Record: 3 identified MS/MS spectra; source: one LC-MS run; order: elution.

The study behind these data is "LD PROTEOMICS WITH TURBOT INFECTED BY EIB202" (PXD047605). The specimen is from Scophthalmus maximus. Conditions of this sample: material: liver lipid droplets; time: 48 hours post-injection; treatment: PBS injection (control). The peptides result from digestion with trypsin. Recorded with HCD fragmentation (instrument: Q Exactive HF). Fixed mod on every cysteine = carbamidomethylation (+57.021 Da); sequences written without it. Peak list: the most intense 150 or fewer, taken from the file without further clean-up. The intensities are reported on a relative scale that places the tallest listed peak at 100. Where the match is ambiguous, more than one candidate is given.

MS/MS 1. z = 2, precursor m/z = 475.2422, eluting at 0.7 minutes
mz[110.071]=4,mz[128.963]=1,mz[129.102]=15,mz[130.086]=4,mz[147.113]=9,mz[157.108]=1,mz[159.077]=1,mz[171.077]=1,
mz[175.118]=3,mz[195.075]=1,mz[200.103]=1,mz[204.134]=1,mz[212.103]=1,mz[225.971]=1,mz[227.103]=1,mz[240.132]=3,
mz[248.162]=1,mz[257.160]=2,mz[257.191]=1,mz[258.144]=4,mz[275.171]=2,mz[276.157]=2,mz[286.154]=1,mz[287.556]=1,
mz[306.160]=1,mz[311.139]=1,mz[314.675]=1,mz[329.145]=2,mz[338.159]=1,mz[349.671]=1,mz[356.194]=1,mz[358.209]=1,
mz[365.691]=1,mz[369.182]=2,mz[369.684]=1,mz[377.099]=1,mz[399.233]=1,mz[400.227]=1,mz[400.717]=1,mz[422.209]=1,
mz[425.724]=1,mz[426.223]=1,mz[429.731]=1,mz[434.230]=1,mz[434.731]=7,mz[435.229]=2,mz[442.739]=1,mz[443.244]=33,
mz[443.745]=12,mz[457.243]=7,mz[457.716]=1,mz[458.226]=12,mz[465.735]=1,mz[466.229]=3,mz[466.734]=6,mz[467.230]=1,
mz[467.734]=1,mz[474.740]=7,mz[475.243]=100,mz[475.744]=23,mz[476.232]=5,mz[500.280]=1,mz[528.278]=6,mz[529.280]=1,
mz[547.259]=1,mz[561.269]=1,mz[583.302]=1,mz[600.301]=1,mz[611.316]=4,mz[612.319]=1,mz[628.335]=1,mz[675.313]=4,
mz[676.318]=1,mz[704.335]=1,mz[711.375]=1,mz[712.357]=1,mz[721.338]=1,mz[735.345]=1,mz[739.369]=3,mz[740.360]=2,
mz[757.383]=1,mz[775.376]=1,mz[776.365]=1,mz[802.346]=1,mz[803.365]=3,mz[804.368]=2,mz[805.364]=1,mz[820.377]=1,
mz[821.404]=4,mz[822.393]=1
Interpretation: RELEM[Oxidation]QK, probability 0.99
Calculated monoisotopic mass: 948.4699 Da | Mass error: -0.0 ppm | Cleavages seen: 5 of 6 | Species: Scophthalmus maximus
Peak labels: 147.113 y1 | 275.171 y2 | 422.209 y3 | 286.154 b2 | 399.233 b3 | 528.278 b4 | 675.313 b5 | 338.159 b5^2 | 803.365 b6 | 129.102 y1-H2O | 130.086 y1-NH3 | 257.160 y2-H2O | 258.144 y2-NH3 | 358.209 y3-CH4SO | 775.376 y6-H2O | 611.316 b5-CH4SO | 739.369 b6-CH4SO | 500.280 a4 | 443.244 parent-CH4SO^2 | 466.229 parent-H2O^2 | 466.734 parent-NH3^2 | 475.243 parent^2 | 443.745 parent-CH4SO^2+i | 475.744 parent^2+i | 529.280 b4+i | 612.319 b5-CH4SO+i | 676.318 b5+i | 804.368 b6+i | 805.364 b6+2i

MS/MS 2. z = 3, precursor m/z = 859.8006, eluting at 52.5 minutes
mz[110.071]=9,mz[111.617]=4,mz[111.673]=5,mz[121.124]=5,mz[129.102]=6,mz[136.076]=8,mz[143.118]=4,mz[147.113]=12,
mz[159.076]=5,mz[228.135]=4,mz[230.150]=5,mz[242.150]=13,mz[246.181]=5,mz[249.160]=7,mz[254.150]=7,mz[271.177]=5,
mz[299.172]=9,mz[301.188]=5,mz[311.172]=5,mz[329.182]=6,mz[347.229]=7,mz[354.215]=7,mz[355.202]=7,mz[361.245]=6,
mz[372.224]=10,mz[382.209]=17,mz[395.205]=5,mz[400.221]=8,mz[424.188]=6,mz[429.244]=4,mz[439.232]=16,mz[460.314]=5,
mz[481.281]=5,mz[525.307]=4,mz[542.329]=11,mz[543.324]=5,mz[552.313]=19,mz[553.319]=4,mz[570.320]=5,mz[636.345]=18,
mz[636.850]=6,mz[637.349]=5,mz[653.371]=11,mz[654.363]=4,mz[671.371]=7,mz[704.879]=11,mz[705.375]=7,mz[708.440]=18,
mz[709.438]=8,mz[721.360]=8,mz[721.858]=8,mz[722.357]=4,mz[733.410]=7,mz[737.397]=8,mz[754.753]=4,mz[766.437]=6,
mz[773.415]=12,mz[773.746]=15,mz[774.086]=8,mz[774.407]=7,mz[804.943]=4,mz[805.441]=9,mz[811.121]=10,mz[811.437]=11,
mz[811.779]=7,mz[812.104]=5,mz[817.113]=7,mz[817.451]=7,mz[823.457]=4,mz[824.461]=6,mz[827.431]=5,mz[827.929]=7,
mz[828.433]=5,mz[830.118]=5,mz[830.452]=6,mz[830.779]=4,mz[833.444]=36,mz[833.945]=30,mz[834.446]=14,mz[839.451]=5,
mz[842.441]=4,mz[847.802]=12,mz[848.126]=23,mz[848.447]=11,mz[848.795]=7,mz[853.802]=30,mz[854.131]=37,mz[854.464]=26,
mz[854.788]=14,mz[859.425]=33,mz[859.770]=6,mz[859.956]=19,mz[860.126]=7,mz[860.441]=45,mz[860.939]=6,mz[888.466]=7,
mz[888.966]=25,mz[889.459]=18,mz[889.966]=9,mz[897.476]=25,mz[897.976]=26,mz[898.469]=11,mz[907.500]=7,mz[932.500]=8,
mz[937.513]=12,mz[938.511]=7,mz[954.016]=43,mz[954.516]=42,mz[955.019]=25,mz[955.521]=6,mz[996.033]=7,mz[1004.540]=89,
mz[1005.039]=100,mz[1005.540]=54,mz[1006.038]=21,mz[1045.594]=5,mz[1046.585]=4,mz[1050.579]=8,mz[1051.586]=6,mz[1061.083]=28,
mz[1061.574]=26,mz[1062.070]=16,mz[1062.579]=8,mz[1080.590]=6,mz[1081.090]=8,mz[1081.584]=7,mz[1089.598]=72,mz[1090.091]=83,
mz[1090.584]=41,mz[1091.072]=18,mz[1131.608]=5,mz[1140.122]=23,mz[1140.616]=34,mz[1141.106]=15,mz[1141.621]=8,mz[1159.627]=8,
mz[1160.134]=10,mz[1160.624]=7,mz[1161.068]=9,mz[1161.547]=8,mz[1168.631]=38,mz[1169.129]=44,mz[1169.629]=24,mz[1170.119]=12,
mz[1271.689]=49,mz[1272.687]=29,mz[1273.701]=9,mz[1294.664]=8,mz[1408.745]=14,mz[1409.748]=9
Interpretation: AGLGTGLTLQGTVHPELAQSGELTVK, probability 0.99
Calculated monoisotopic mass: 2576.3810 Da | Mass error: -0.4 ppm | Cleavages seen: 19 of 25
Peak labels: 147.113 y1 | 246.181 y2 | 347.229 y3 | 460.314 y4 | 733.410 y7 | 932.500 y9 | 1045.594 y10 | 1271.689 y12 | 636.345 y12^2 | 1408.745 y13 | 704.879 y13^2 | 804.943 y15^2 | 833.444 y16^2 | 897.476 y17^2 | 954.016 y18^2 | 1004.540 y19^2 | 1061.083 y20^2 | 1089.598 y21^2 | 1140.122 y22^2 | 1168.631 y23^2 | 817.113 y24^3 | 242.150 b3 | 299.172 b4 | 400.221 b5 | 570.320 b7 | 671.371 b8 | 823.457 b17^2 | 129.102 y1-H2O | 888.466 y17-H2O^2 | 888.966 y17-NH3^2 | 996.033 y19-NH3^2 | 1080.590 y21-H2O^2 | 1131.608 y22-NH3^2 | 1159.627 y23-H2O^2 | 382.209 b5-H2O | 439.232 b6-H2O | 552.313 b7-H2O | 653.371 b8-H2O | 766.437 b9-H2O | 271.177 a4 | 372.224 a5 | 542.329 a7 | 853.802 parent-H2O^3 | 159.076 internal GT | 228.135 internal GLG | 329.182 internal GLGT | 395.205 internal GTVH | 110.071 immonium H | 553.319 b7-H2O+i | 636.850 y12^2+i | 637.349 y12^2+2i | 705.375 y13^2+i | 817.451 y24^3+i | 833.945 y16^2+i | 834.446 y16^2+2i | 854.131 parent-H2O^3+i | 854.464 parent-H2O^3+2i | 897.976 y17^2+i | 898.469 y17^2+2i | 954.516 y18^2+i | 955.019 y18^2+2i | 955.521 y18^2+3i | 1005.039 y19^2+i | 1005.540 y19^2+2i | 1006.038 y19^2+3i | 1081.090 y21-H2O^2+i | 1081.584 y21-H2O^2+2i | 1090.091 y21^2+i | 1090.584 y21^2+2i | 1140.616 y22^2+i | 1160.134 y23-H2O^2+i | 1169.129 y23^2+i | 1169.629 y23^2+2i | 1272.687 y12+i | 1409.748 y13+i

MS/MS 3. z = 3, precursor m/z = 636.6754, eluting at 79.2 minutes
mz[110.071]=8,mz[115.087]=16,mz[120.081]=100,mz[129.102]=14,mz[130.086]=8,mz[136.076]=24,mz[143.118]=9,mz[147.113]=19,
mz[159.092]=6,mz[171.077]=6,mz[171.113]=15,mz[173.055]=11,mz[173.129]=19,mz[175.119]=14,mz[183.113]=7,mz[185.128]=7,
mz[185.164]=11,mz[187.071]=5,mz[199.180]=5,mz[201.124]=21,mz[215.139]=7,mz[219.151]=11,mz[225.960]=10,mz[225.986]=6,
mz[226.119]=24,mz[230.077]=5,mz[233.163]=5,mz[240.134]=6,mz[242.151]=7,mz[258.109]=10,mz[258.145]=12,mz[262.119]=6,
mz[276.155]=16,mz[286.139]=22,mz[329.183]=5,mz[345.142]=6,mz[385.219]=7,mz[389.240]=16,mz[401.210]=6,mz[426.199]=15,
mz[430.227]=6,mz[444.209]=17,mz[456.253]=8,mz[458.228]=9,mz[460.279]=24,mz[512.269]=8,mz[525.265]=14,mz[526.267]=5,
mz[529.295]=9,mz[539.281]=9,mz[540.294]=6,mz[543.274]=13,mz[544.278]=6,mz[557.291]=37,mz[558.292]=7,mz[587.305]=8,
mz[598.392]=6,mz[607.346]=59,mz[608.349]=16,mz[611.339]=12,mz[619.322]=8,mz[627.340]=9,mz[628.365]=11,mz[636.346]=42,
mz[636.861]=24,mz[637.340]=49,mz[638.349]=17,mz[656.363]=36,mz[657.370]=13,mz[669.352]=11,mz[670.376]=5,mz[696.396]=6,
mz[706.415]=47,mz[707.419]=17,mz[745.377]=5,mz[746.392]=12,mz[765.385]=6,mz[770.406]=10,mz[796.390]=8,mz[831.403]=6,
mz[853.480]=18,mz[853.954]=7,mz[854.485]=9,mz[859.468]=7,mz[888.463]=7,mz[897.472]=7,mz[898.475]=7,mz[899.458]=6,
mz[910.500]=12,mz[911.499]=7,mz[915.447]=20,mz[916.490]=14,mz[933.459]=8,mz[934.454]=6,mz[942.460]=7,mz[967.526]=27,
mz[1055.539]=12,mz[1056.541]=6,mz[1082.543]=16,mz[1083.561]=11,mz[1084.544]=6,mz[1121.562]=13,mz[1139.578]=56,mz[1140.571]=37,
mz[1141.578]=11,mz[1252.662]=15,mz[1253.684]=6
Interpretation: LSAGEVVIGDGGFVFALEK, probability 0.99
Calculated monoisotopic mass: 1907.0040 Da | Mass error: +0.2 ppm | Cleavages seen: 15 of 18
Peak labels: 147.113 y1 | 276.155 y2 | 389.240 y3 | 460.279 y4 | 607.346 y5 | 706.415 y6 | 853.480 y7 | 910.500 y8 | 967.526 y9 | 1139.578 y11 | 1252.662 y12 | 201.124 b2 | 329.183 b4 | 458.228 b5 | 557.291 b6 | 656.363 b7 | 1055.539 b12 | 129.102 y1-H2O | 130.086 y1-NH3 | 258.145 y2-H2O | 1121.562 y11-H2O | 183.113 b2-H2O | 539.281 b6-H2O | 173.129 a2 | 430.227 a5 | 529.295 a6 | 628.365 a7 | 143.118 internal IG-CO | 171.113 internal IG | 173.055 internal GD | 185.128 internal AL | 187.071 internal GE | 230.077 internal GDG | 258.109 internal AGE | 262.119 internal GGF | 286.139 internal GEV | 345.142 internal SAGE | 120.081 immonium F | 558.292 b6+i | 608.349 y5+i | 657.370 b7+i | 707.419 y6+i | 854.485 y7+i | 911.499 y8+i | 1056.541 b12+i